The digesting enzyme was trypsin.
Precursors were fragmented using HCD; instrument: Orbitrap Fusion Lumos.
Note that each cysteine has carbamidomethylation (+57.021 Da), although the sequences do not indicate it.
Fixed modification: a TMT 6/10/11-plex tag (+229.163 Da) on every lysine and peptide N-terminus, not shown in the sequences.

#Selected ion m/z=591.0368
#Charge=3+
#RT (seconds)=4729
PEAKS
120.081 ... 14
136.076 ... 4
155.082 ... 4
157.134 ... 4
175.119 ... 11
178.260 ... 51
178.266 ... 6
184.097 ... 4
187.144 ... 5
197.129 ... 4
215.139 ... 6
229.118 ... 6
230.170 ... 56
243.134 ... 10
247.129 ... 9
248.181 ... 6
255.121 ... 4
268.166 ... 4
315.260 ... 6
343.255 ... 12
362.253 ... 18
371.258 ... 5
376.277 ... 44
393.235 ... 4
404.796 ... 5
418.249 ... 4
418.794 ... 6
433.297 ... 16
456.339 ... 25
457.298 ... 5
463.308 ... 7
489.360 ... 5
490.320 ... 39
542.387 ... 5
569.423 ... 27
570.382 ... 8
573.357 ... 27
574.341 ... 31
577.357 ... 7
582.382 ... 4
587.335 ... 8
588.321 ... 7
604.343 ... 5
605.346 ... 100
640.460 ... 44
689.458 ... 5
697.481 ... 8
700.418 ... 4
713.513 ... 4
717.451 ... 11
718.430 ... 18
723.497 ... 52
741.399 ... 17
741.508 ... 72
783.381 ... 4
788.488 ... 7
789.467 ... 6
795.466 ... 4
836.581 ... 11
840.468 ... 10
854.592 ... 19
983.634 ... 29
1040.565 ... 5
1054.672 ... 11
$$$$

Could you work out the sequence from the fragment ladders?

Precursor record: m/z 591.0368 | charge 3+ | neutral mass 1770.089 Da.

y-ion ladder, read starting at the C-terminus, from H2O plus a proton (19.018):
y1 376.277: +357.259 = K(+229.16)
y2 433.297: +57.020 = G
y3 490.320: +57.023 = G
y5 717.451: +227.131 = perhaps A + R, or L/I + N, or Q + V (order unknown)
y6 788.488: +71.037 = A
Mass difference, last y ion to MH+: 982.61 = a gap, not read here

b series, read from the N-terminus, beginning at a proton (1.007):
b1 343.255: +342.248 = L/I with the terminal +229.16
b2 456.339: +113.084 = L/I
b3 569.423: +113.084 = L/I
b4 640.460: +71.037 = A
b5 741.508: +101.048 = T
b6 854.592: +113.084 = L/I
b7 983.634: +129.042 = E
b8 1054.672: +71.038 = A

Combined: LLLATLEA<227.131>GGK. These steps give only the mass of each gap. L = Leu or Ile.

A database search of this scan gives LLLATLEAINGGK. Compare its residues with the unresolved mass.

IN weighs 227.127, for the gap of 227.131.
The whole peptide comes to 1770.102 Da, against 1770.089 measured.

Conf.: 90%
Explained peaks: 741.508 (b5), 230.170 (tag ion), 723.497 (b5-H2O), 640.460 (b4), 376.277 (y1), 490.320 (y3), 983.634 (b7), 569.423 (b3), 456.339 (b2), 854.592 (b6), 433.297 (y2), 343.255 (b1), 836.581 (b6-H2O), 1054.672 (b8), 717.451 (y5), 243.134 (int LE), 587.335 (y4-NH3), 788.488 (y6), 215.139 (int TL), 315.260 (a1), 187.144 (int TL-CO), 700.418 (y5-NH3), 713.513 (a5), 197.129 (int TL-H2O)